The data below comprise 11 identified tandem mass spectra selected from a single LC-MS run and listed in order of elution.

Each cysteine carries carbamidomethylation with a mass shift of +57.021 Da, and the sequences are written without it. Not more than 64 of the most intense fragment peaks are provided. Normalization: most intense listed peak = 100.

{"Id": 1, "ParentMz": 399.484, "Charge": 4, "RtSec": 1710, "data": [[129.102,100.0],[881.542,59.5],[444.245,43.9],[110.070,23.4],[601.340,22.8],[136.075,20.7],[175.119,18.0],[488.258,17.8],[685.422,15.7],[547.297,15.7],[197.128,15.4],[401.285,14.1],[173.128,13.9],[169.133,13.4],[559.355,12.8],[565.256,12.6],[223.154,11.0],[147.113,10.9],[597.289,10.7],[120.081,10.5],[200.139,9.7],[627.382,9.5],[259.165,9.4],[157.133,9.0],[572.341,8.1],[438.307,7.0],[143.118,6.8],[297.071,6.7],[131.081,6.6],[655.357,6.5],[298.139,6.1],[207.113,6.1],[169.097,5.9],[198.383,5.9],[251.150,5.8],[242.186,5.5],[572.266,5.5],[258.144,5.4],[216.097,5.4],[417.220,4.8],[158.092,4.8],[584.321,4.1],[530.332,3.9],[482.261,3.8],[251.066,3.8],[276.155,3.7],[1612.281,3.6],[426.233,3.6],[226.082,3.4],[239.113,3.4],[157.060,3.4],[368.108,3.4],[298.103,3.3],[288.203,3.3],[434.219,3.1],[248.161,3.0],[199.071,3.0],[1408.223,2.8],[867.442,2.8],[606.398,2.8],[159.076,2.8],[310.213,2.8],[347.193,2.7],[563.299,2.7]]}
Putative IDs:
1. NESAIAKPVLKPAEK (confidence 0.99)
Theoretical neutral mass: 1593.9090 Da
Taxon: Schistosoma mansoni
Neutral mass: 1593.907 Da
Peak identities: 129.102 (y1-H2O), 881.542 (y8), 444.245 (y4), 685.422 (y6), 147.113 (y1), 572.341 (y5), 438.307 (int KPVL), 298.139 (int PAE), 258.144 (y2-H2O), 216.097 (a2), 276.155 (y2), 426.233 (y4-H2O), 226.082 (b2-H2O), 606.398 (int PVLKPA), 310.213 (int PVL), 347.193 (y3)
Apparently also in the isolation window: VDKGGDPELIR, 3+, precursor 400.22. Ions: 175.119 (y1), 288.203 (y2), 401.285 (y3), 530.332 (y4), 572.266 (b6), 627.382 (y5)

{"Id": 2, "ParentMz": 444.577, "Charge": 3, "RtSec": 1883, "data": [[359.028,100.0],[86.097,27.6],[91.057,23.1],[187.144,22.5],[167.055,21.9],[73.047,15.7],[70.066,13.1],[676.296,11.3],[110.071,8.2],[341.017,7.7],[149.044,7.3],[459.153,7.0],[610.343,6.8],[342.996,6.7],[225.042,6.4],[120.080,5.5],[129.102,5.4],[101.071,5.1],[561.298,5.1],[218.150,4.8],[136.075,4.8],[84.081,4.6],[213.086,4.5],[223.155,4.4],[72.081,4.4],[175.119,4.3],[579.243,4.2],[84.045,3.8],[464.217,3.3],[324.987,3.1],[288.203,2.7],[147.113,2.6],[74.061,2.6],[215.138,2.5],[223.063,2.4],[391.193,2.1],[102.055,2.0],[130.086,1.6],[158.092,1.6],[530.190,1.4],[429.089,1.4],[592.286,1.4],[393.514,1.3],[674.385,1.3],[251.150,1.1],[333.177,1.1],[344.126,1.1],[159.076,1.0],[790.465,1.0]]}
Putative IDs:
1. HITGEALGGHAIR (confidence 0.90)
Theoretical neutral mass: 1330.7106 Da
Neutral mass: 1330.709 Da
Peak identities: 86.097 (immonium L/I), 110.071 (immonium H), 610.343 (y6), 223.155 (a2), 175.119 (y1), 84.045 (immonium E-H2O), 288.203 (y2), 74.061 (immonium T), 102.055 (immonium E), 158.092 (y1-NH3), 251.150 (b2)

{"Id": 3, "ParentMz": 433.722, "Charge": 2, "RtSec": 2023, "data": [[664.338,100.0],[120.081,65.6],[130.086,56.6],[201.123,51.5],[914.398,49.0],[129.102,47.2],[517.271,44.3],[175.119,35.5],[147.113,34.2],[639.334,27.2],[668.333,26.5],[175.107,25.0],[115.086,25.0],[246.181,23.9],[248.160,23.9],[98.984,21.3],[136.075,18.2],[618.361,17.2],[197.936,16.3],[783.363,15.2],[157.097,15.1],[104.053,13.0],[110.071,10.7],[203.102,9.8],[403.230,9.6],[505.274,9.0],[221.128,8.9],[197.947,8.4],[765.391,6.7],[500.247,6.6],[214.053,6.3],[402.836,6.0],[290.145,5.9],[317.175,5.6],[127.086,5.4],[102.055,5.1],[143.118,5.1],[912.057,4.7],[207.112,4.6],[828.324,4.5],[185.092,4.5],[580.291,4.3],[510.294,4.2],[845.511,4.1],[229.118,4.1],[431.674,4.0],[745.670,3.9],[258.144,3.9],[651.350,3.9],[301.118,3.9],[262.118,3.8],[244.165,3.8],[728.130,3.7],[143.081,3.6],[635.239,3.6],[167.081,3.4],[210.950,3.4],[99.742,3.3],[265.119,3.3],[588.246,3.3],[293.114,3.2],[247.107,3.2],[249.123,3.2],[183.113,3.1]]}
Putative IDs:
1. TTFNIDR (confidence 0.99)
Theoretical neutral mass: 865.4294 Da
Neutral mass: 865.429 Da
Peak identities: 664.338 (y5), 120.081 (immonium F), 517.271 (y4), 175.119 (y1), 175.107 (a2), 203.102 (b2), 403.230 (y3), 765.391 (y6), 500.247 (y4-NH3), 290.145 (y2), 185.092 (b2-H2O)

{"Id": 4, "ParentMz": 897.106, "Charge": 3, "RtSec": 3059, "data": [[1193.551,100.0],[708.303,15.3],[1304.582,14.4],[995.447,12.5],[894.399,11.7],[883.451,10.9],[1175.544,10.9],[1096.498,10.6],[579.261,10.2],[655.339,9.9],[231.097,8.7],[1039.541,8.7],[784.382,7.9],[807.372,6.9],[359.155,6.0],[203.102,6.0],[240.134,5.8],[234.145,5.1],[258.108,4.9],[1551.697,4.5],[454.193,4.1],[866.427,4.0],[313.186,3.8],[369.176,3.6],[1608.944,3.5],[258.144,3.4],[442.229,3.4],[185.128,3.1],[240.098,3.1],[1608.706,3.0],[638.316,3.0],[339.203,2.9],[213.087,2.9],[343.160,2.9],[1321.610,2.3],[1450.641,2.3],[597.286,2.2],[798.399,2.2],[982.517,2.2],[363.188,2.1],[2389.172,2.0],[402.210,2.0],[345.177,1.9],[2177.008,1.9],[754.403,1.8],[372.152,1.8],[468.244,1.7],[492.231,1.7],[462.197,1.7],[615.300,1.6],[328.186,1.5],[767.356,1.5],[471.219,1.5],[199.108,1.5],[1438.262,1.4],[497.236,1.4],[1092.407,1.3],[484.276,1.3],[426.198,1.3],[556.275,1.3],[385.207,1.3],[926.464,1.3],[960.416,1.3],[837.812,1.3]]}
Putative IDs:
1. AIQENVEVVGVTEQPTTSVESEESK (confidence 0.99)
Theoretical neutral mass: 2688.2978 Da
Taxon: Schistosoma mansoni
Neutral mass: 2688.296 Da
Peak identities: 1193.551 (y11), 708.303 (y6), 1304.582 (y12-NH3), 995.447 (y9), 894.399 (y8), 883.451 (b8), 1175.544 (y11-H2O), 1096.498 (y10), 579.261 (y5), 655.339 (b6), 231.097 (int TE), 1039.541 (b10), 784.382 (b7), 807.372 (y7), 359.155 (int TEQ), 203.102 (int TT), 240.134 (int GVT-H2O), 234.145 (y2), 258.108 (int QE), 1551.697 (y14), 866.427 (b8-NH3), 313.186 (b3), 258.144 (int GVT), 442.229 (b4), 185.128 (b2), 240.098 (int QE-H2O), 638.316 (b6-NH3), 213.087 (int TE-H2O), 343.160 (int ENV), 1321.610 (y12), 1450.641 (y13), 982.517 (b9), 363.188 (y3), 345.177 (y3-H2O), 372.152 (int QEN), 492.231 (y4), 615.300 (int PTTSVE), 328.186 (int VEV), 767.356 (b7-NH3), 471.219 (int QENV), 199.108 (int PT), 556.275 (b5), 385.207 (int EVVG)

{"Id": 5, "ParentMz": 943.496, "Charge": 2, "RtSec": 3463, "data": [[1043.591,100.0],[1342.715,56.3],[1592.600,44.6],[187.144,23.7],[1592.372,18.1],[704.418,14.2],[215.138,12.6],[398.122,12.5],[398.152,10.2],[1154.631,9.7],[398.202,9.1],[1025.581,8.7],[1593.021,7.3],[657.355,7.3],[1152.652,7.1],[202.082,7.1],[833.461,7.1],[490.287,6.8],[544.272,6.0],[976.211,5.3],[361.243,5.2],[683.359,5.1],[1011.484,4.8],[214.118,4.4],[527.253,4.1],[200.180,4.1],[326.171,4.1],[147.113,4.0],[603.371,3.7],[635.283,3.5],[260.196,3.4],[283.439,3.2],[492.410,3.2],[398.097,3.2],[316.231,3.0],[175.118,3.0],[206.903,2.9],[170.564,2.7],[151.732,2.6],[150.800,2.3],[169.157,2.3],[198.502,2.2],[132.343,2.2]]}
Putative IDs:
1. TLSNQGNQPLETLETLK (confidence 0.99)
Theoretical neutral mass: 1884.9793 Da
Taxon: Schistosoma mansoni
Neutral mass: 1884.977 Da
Peak identities: 1043.591 (y9), 1342.715 (y12), 187.144 (a2), 704.418 (y6), 215.138 (b2), 1154.631 (y10-NH3), 398.202 (b4-H2O), 1025.581 (y9-H2O), 202.082 (int SN), 833.461 (y7), 490.287 (y4), 544.272 (b5), 361.243 (y3), 683.359 (int PLETLE), 147.113 (y1), 603.371 (y5), 260.196 (y2)

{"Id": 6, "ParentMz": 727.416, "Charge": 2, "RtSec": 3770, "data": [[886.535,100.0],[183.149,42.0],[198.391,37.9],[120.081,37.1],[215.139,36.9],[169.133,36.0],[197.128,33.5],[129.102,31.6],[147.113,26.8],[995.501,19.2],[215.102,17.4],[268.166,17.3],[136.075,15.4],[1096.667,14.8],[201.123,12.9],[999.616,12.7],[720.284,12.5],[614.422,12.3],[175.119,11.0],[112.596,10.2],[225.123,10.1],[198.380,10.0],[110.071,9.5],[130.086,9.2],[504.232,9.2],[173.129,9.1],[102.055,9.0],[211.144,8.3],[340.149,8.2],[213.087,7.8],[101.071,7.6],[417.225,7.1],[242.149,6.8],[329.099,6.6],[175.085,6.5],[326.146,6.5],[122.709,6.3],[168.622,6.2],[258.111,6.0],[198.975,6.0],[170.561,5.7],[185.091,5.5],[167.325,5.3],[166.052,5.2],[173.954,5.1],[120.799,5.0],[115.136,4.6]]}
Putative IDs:
1. EIDPIGTNALAIVK (confidence 0.90)
Theoretical neutral mass: 1452.8188 Da
Neutral mass: 1452.817 Da
Peak identities: 886.535 (y9), 215.139 (a2), 129.102 (y1-H2O), 147.113 (y1), 268.166 (int PIG), 1096.667 (y11), 999.616 (y10), 614.422 (y6), 225.123 (b2-H2O), 130.086 (y1-NH3), 102.055 (a1), 340.149 (b3-H2O)

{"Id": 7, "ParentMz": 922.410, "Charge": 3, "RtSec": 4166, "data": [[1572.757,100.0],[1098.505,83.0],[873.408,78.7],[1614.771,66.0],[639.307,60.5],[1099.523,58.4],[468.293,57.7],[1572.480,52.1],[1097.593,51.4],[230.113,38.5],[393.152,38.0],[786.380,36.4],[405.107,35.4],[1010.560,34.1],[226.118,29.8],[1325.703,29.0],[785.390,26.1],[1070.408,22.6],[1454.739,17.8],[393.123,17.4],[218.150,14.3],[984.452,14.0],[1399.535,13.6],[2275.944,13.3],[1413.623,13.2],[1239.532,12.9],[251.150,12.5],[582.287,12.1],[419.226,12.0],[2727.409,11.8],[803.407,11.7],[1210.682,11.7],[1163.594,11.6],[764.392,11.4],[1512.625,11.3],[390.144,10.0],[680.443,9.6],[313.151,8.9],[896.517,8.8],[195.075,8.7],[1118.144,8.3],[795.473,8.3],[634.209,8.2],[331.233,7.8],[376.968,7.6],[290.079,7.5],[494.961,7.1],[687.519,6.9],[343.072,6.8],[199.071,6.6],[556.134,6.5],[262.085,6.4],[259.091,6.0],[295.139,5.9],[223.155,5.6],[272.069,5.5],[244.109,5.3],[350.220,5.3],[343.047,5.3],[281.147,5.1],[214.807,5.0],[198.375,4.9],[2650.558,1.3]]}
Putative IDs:
1. VGWSTEDTDFTLGEEPQSFGYGGTGK (confidence 0.90)
Theoretical neutral mass: 2764.2140 Da
Taxon: Schistosoma mansoni
Neutral mass: 2764.208 Da
Peak identities: 1098.505 (y11), 873.408 (y9), 639.307 (y7), 786.380 (y8), 984.452 (y10-NH3), 1413.623 (y14), 1239.532 (b11), 582.287 (y6), 419.226 (y5), 313.151 (int PQS), 295.139 (int PQS-H2O)

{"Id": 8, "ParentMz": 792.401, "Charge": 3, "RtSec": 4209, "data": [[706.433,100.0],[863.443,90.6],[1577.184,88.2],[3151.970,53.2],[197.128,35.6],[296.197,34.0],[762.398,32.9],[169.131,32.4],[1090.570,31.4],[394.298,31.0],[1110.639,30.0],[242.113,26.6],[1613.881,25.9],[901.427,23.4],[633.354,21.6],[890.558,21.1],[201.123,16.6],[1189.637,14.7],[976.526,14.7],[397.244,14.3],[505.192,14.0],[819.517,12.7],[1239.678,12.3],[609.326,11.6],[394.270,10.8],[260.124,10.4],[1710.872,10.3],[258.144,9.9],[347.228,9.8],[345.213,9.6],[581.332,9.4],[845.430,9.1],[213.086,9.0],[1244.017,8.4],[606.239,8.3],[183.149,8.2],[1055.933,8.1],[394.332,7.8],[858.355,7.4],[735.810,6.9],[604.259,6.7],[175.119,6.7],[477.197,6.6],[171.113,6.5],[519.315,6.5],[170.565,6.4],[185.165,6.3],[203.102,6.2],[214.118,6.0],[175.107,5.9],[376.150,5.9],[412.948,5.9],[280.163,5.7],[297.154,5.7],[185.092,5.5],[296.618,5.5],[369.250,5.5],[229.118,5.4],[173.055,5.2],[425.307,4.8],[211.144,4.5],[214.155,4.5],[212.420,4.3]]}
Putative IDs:
1. DGIPVVTPDYEVNLTENTASLK (confidence 0.90)
Theoretical neutral mass: 2374.1904 Da
Neutral mass: 2374.181 Da
Peak identities: 863.443 (y8), 296.197 (int PVV), 762.398 (y7), 1090.570 (y10), 633.354 (y6), 201.123 (y4-NH3(2+)), 1189.637 (y11), 976.526 (y9), 397.244 (int PVVT), 505.192 (int PDYE), 609.326 (int PVVTPD), 258.144 (a3), 347.228 (y3), 581.332 (b6), 845.430 (y8-H2O), 604.259 (int PDYEV), 477.197 (int TPDY), 519.315 (y5), 376.150 (int PDY), 173.055 (b2)
Apparently also in the isolation window: TTGIVLDSGDGVTHTVPIYEGYALPHAILR, 4+, precursor 792.17. Ions: 175.119 (y1), 203.102 (b2), 260.124 (b3), 706.433 (y6), 819.517 (y7), 890.558 (y8), 1110.639 (y10), 1239.678 (y11)

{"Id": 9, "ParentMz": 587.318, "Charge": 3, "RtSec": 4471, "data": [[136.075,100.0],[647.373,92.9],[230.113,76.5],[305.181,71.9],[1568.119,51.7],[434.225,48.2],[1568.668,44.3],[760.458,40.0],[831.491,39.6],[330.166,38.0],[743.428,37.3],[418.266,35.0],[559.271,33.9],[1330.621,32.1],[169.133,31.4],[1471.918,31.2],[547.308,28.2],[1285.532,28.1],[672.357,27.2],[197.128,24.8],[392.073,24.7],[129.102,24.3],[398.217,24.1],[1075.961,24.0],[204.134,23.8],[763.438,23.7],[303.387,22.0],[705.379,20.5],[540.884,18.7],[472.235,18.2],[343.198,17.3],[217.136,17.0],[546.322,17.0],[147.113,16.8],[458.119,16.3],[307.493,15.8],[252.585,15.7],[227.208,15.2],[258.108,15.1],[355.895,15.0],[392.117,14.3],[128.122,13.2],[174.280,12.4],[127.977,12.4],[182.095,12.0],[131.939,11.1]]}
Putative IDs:
1. TQSELLQEALTQITGK (confidence 0.99)
Theoretical neutral mass: 1758.9363 Da
Taxon: Schistosoma mansoni
Neutral mass: 1758.932 Da
Peak identities: 647.373 (y6), 230.113 (b2), 305.181 (y3), 760.458 (y7), 831.491 (y8), 330.166 (int SEL), 743.428 (y7-NH3), 418.266 (y4), 559.271 (b5), 672.357 (b6), 129.102 (y1-H2O), 204.134 (y2), 343.198 (int LTQ), 546.322 (y5), 147.113 (y1)

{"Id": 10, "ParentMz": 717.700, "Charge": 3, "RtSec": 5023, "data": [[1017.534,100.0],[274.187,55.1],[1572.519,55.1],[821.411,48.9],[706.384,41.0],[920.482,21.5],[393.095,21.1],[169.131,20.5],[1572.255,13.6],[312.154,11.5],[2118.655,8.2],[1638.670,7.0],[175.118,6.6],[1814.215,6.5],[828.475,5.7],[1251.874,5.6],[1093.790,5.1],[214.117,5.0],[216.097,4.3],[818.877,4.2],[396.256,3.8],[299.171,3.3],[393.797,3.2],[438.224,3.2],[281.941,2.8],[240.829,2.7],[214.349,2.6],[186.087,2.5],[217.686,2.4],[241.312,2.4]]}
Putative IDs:
1. GGVMSQYLANLPVDGFIDVR (confidence 0.90)
Theoretical neutral mass: 2150.0830 Da
Taxon: Schistosoma mansoni
Neutral mass: 2150.078 Da
Peak identities: 1017.534 (y9), 274.187 (y2), 821.411 (y7), 706.384 (y6), 920.482 (y8), 312.154 (int PVD), 175.118 (y1), 214.117 (b3), 216.097 (int SQ), 299.171 (int LAN), 186.087 (int AN)

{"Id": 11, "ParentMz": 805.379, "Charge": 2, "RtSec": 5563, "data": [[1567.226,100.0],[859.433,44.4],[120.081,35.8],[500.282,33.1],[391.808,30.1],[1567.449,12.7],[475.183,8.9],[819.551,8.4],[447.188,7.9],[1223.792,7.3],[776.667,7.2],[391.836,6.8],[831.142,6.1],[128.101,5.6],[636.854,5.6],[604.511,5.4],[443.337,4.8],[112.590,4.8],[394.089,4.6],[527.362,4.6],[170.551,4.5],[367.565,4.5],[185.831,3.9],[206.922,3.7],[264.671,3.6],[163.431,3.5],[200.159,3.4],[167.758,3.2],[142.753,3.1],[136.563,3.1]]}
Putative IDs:
1. (pyro)-QTDFYLPFDPIDR (confidence 0.90)
Theoretical neutral mass: 1608.7460 Da
Taxon: Schistosoma mansoni
Neutral mass: 1608.743 Da
Peak identities: 859.433 (y7), 120.081 (immonium F), 500.282 (y4), 475.183 (b4), 447.188 (a4)

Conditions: The material is from Schistosoma mansoni. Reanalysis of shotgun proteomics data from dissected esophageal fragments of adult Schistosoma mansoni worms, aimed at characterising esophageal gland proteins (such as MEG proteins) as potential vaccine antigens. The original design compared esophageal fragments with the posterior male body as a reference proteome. Conditions of this sample: material: esophageal fragment of adult worm; time: adult, 45 days after mouse infection. The digestion used trypsin. Analysis was carried out on Q Exactive HF.